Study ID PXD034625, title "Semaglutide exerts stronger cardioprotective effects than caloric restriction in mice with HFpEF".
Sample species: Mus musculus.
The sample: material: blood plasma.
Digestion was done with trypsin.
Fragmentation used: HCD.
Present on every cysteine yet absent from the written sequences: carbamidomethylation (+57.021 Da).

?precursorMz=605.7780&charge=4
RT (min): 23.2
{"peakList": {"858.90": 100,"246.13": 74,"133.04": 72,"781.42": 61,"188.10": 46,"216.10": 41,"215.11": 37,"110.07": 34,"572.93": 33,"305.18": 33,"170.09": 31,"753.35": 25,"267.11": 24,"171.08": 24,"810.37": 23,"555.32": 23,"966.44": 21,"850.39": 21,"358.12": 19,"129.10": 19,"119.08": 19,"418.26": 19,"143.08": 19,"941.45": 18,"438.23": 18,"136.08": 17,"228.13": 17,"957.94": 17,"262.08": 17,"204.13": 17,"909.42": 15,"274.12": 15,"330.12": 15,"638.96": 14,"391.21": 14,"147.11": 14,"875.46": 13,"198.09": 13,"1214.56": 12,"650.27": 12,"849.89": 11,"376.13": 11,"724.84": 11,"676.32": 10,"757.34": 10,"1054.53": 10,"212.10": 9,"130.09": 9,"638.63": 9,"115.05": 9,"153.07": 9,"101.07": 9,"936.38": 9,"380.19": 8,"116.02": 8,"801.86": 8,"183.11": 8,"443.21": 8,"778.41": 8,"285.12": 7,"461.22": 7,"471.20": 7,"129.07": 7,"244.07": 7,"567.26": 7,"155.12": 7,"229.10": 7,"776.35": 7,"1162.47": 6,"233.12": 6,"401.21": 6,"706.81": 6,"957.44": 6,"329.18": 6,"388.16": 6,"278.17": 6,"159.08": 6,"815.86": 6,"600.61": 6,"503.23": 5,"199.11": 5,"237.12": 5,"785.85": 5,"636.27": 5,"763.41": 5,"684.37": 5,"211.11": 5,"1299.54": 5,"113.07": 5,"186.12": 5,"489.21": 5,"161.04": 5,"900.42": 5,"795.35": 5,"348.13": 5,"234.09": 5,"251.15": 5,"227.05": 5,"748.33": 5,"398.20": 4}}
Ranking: {"GGTCINTPNGPHCLCPEHLTGK": "very strong, 99%"}
PTMs: only the fixed ones; Formula: C99H158N32O33S3; Theoretical neutral mass: 2419.0831 Da; Matched intensity: 71%; Bonds covered: 20 of 21; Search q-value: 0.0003
Matched peaks: {"y1": 147.11, "y2": 204.13, "y3": 305.18, "y4": 418.26, "y5": 555.32, "y5^2": 278.17, "y6": 684.37, "y7": 781.42, "y7^2": 391.21, "y8": 941.45, "y9": 1054.53, "y10": 1214.56, "y11^2": 676.32, "y12^2": 724.84, "y13^2": 753.35, "y14^2": 810.37, "y15^2": 858.90, "y15^3": 572.93, "y16^2": 909.42, "y17^2": 966.44, "b2": 115.05, "b3": 216.10, "b4": 376.13, "b5": 489.21, "y1-H2O": 129.10, "y1-NH3": 130.09, "y2-H2O": 186.12, "y7-H2O": 763.41, "y14-NH3^2": 801.86, "y15-H2O^2": 849.89, "y15-NH3^2": 850.39, "y16-H2O^2": 900.42, "y17-H2O^2": 957.44, "y17-NH3^2": 957.94, "b3-H2O": 198.09, "b4-H2O": 358.12, "b5-H2O": 471.20, "a3": 188.10, "a4": 348.13, "a5": 461.22, "int. GT": 159.08, "int. TP": 199.11, "int. PN": 212.10, "int. IN": 228.13, "int. TC-CO": 234.09, "int. TC-H2O": 244.07, "int. CI-CO": 246.13, "int. HL": 251.15, "int. TC": 262.08, "int. EH": 267.11, "int. CI": 274.12, "int. INT": 329.18, "int. EHL": 380.19, "int. CIN": 388.16, "int. PNGPH": 503.23, "imm(H)": 110.07, "imm(C(cam))": 133.04}